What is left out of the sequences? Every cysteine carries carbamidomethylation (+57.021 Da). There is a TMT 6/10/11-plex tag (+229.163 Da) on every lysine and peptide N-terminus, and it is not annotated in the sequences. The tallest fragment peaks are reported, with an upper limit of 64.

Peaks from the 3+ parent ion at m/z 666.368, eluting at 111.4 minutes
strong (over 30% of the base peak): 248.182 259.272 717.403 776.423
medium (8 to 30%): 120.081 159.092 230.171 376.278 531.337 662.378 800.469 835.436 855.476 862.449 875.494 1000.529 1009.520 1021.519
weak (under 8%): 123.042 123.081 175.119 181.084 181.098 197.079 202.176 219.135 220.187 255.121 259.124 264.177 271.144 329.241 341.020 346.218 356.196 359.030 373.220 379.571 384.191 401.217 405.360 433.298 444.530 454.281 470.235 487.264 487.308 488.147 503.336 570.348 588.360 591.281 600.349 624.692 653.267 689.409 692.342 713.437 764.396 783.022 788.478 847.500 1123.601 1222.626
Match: STLMNVLFGLYQPER (confidence 90%)
PTMs: only the fixed ones
Molecular formula: C88[13C]4H146N21[15N]O25S
Explained intensity: 27%
Taxon: Bacillus subtilis
Stretches of unproven order: S1-L3, G9-L10, Y11-Q12, P13-E14
Fragment assignments:
ion	m/z
immonium F	120.081
y(1)	175.119
whole tag	230.171
y(3)-NH3	384.191
y(3)	401.217
b(3)	531.337
b(4)	662.378
y(5)	692.342
b(5)	776.423
a(6)	847.500
y(7)	862.449
b(6)	875.494
y(8)	1009.520

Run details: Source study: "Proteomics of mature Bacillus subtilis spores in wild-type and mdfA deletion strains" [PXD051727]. The sample was prepared from Bacillus subtilis PY79. The protease used was trypsin. The spectra were recorded on Orbitrap Fusion.